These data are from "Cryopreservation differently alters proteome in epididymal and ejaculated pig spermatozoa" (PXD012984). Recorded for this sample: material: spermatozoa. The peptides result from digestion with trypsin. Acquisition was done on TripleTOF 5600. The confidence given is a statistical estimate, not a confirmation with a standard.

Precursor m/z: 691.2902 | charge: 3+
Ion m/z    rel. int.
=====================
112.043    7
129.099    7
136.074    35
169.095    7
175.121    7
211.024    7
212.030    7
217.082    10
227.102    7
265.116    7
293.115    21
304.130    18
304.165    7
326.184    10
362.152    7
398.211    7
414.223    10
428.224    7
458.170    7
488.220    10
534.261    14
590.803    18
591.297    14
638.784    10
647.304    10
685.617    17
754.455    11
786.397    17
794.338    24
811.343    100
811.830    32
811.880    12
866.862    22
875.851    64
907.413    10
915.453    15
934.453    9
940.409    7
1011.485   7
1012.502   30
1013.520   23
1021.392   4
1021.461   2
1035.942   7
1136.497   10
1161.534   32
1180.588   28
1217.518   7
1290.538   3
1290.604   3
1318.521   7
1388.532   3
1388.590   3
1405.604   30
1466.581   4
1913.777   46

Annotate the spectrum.
175.121 -> y1 +R, 304.165 -> y2 +E, 488.220 -> y7(2+), 1161.534 -> y8 +W, 638.784 -> y9(2+) +D, 1405.604 -> y10 +E, 811.343 -> y12(2+) +SE, 875.851 -> y13(2+) +E, 1913.777 -> y14 +Y, 1388.590 -> y10-17, 866.862 -> y13-18(2+), 304.130 -> b3-18, 811.830 -> b13-17(2+), 685.617 -> p-17(3+), 217.082 -> ES internal, 293.115 -> YE internal, 136.074 -> imm(Y)

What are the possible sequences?
GTYESEEDWEEQREER
Confidence: 99%
Alternative assignments: none close

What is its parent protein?
Aquaporin-5 (AQP5, A8W649), residues 241 to 256 (shared; other genes: 1).

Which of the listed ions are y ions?
y1, y2, y7, y8, y9, y10, y12, y13 and y14.